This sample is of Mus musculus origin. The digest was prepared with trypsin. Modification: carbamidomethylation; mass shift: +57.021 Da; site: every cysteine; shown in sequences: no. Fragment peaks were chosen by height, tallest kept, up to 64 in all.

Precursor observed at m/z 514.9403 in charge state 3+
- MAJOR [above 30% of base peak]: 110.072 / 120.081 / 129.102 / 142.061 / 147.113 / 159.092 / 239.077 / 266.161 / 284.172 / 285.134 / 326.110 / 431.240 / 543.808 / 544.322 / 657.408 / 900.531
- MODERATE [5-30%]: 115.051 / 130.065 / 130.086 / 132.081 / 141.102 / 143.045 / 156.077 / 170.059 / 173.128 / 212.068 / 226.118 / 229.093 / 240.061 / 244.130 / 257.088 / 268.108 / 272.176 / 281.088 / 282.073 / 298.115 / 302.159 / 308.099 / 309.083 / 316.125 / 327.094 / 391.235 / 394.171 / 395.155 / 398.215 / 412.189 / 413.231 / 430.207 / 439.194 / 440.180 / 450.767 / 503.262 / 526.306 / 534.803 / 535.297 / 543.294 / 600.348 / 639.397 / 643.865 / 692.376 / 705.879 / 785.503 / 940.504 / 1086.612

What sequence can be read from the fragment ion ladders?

Precursor m/z 514.9403, charge 3+, neutral mass 1541.799 Da.

y series, C-terminal residue first, counted from water plus a proton (19.018):
y1 147.113: +128.095 = K
y2 284.172: +137.059 = H
y3 431.240: +147.068 = F
y4 544.322: +113.082 = L/I
y5 657.408: +113.086 = L/I
y6 785.503: +128.095 = K
y7 900.531: +115.028 = D
y8 1086.612: +186.081 = W
The gap from the last y ion to the whole peptide (MH+) is 456.19, which corresponds to residues not identified by this step

b series (read from the N-terminus; start 1.007, a proton):
b1 143.045: +142.038 = N with the terminal +27.99
b2 257.088: +114.043 = N

Across the two ladders, b 257.088 to the complement of y 1086.612: 200.11 = a gap (could be L/I + S, or T + V, in either order)

From these steps alone: [Formyl]-NN[200.11 Da]WDKLLFHK. I and L are not distinguished.

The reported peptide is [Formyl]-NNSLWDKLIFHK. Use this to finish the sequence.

200.11: SL, 200.116 by calculation
The peptide's calculated mass is 1541.799 Da.

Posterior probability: 0.85
Peak identities:
y1 147.113
y2 284.172
y3 431.240
y4 544.322
y5 657.408
y6 785.503
y7 900.531
y7^2+ 450.767
y8 1086.612
y8^2+ 543.808
y9^2+ 600.348
y10^2+ 643.865
b1 143.045
b2 257.088
y1-18 129.102
y1-17 130.086
y2-18 266.161
y3-18 413.231
y8-18^2+ 534.803
y8-17^2+ 535.297
y11-17^2+ 692.376
b2-18 239.077
b2-17 240.061
b3-18 326.110
b3-17 327.094
b4-18 439.194
b4-17 440.180
a1 115.051
a2 229.093
a3 316.125
int DK 244.130
int FH 285.134
int WDK 430.207
int LWDK 543.294
imm. H 110.072
imm. F 120.081
imm. W 159.092